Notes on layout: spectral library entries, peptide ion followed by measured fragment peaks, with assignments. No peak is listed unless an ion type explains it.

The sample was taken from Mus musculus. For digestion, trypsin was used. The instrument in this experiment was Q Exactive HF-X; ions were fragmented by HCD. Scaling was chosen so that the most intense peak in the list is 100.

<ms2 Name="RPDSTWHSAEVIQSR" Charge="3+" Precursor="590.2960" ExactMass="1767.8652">
<mz>175.12 369.19 440.71 475.22 484.22 584.28 584.63 602.36 715.35 731.41 743.35 802.44 889.47 1026.52</mz>
<intensity>70 16 29 22 28 55 43 32 25 36 67 51 100 13</intensity>
<ann>"y(1)" "b(3)" "b(7)++" "b(8)-H2O++" "b(8)++" "parent-H2O+++" "parent-NH3+++" "y(5)" "a(6)" "y(6)" "b(6)" "y(7)" "y(8)" "y(9)"</ann>
</ms2>
Match confidence: 99%

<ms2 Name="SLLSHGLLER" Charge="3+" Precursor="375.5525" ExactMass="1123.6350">
<mz>86.10 110.07 173.13 175.12 201.12 225.10 362.71 406.22 417.24 462.77 530.33 587.35 724.41 811.44</mz>
<intensity>56 28 100 18 15 11 41 18 5 11 5 33 6 5</intensity>
<ann>"imm. L/I" "imm. H" "a(2)" "y(1)" "b(2)" "int SH" "y(6)++" "y(7)++" "y(3)" "y(8)++" "y(4)" "y(5)" "y(6)" "y(7)"</ann>
</ms2>
Match confidence: 99%

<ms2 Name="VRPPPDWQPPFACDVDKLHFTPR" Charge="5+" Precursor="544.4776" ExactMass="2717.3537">
<mz>195.11 217.13 239.15 245.13 256.18 272.17 315.15 316.17 329.18 353.23 373.22 407.19 449.77 488.75 520.29 549.28 581.63 631.25 657.35 662.36 665.83 701.35 770.43 774.88 823.41 848.44 948.50 976.50 1013.55 1401.69</mz>
<intensity>6 23 59 11 38 10 5 5 23 10 13 13 10 10 32 23 63 11 43 100 15 29 17 23 23 21 7 14 8 3</intensity>
<ann>"int PP" "b(4)-NH3++" "b(2)-NH3" "int PF" "b(2)" "y(2)" "int WQ" "int PFA" "y(5)++" "b(3)" "y(3)" "int PPPD" "y(7)++" "b(8)++" "y(4)" "y(14)+++" "y(15)+++" "int PPFACD" "y(5)" "b(6)" "y(11)++" "y(12)++" "y(6)" "y(13)++" "y(14)++" "b(7)" "a(8)" "b(8)" "y(8)" "y(12)"</ann>
</ms2>
Match confidence: 99%

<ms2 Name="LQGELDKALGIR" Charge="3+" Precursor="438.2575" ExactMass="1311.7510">
<mz>175.12 201.12 225.12 229.12 242.15 329.22 345.22 386.74 443.28 458.31 529.35 536.31 591.34 591.83 600.34 657.44 772.47 885.55</mz>
<intensity>75 100 24 22 35 17 61 14 30 58 82 78 34 93 14 46 54 19</intensity>
<ann>"y(1)" "int LD-CO" "b(2)-NH3" "int LD" "b(2)" "y(6)++" "y(3)" "y(7)++" "y(8)++" "y(4)" "y(5)" "y(10)++" "y(11)-H2O++" "y(11)-NH3++" "y(11)++" "y(6)" "y(7)" "y(8)"</ann>
</ms2>
Match confidence: 99%